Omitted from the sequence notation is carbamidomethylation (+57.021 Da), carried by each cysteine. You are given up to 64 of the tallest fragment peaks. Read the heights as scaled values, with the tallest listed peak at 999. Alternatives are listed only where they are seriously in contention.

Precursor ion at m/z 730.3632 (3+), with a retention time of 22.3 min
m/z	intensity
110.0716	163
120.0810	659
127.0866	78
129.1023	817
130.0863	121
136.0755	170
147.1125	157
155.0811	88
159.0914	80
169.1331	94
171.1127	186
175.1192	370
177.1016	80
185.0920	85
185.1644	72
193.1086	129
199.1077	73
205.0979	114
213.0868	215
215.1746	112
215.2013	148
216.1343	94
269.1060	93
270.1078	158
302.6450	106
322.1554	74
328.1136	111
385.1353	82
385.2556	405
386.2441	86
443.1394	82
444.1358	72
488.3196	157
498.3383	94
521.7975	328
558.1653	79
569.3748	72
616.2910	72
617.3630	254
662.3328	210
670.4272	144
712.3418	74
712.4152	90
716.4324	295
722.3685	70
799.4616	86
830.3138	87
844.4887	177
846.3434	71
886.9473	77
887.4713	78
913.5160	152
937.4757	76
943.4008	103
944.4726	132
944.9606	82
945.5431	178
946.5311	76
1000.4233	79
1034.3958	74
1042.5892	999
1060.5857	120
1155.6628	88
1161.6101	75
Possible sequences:
  FGPDDDDGSKIPTQVETLVR: confident
Modified residues: none; Precursor error: +1.4 ppm; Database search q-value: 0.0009; From protein: Uncharacterized protein (LOC100841407, I1GX33); Position in protein: 91-110; Measured neutral mass: 2188.068 Da; Stretches of unproven order: F1-G2, D5-K10, T17-V19
Ion assignments: 1042.5892 y9 | 120.0810 immonium F | 175.1192 y1 | 521.7975 y9²⁺ | 716.4324 y6 | 617.3630 y5 | 662.3328 y18³⁺ | 945.5431 y8 | 844.4887 y7 | 270.1078 int. GPD | 488.3196 y4 | 944.4726 y17²⁺ | 205.0979 b2 | 328.1136 int. PDD | 1155.6628 y10 | 443.1394 int. PDDD | 385.1353 int. GPDD | 177.1016 a2 | 558.1653 int. PDDDD | 886.9473 y16²⁺ | 1034.3958 b10

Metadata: Organism(s): Brachypodium distachyon. Digestion of the proteins employed trypsin. Data were collected with HCD fragmentation on Q Exactive HF.